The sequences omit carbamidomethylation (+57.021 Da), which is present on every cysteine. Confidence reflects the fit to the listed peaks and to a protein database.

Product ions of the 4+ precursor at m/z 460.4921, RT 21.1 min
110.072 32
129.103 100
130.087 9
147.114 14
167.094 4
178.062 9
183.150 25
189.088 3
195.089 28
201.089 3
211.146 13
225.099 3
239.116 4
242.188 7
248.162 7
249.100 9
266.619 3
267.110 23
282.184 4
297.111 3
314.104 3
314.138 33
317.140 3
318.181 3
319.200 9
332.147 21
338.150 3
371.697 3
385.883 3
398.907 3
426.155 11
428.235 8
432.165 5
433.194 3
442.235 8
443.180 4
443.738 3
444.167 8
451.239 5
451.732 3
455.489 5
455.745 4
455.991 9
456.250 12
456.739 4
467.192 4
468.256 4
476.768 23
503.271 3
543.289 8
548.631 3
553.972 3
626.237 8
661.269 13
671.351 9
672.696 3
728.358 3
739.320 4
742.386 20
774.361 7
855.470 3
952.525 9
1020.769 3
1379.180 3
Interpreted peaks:
  147.114 y1 +K
  248.162 y2 +T
  319.200 y3 +A
  543.289 y5 +SH
  671.351 y6 +Q
  742.386 y7 +A
  371.697 y7²⁺
  855.470 y8 +L
  428.235 y8²⁺
  952.525 y9 +P
  476.768 y9²⁺
  318.181 y9³⁺
  553.972 y15³⁺
  317.140 b2 +(+42.01)-HH
  129.103 y1-H2O
  130.087 y1-NH3
  468.256 y9-NH3²⁺
  455.991 precursor-H2O⁴⁺
  282.184 PLA internal
  338.150 HEA internal
  467.192 HEAE internal
  110.072 imm(H)
Candidate: (+42.01)-HHEAEIKPLAQSHATK
Conf.: fairly high
Lower-ranked matches: none
Mods: acetylation on the N-terminus; Chemical formula: C80H127N25O25; Theoretical neutral mass: 1837.9435 Da; Precursor mass error: -2.3 ppm; Explained intensity: 47%; Bonds covered: 10 of 15; From protein: Myoglobin (MB, P02144); Protein positions: 82-97; Organism: Homo sapiens

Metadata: organism=Homo sapiens. Peptide fragmentation: HCD.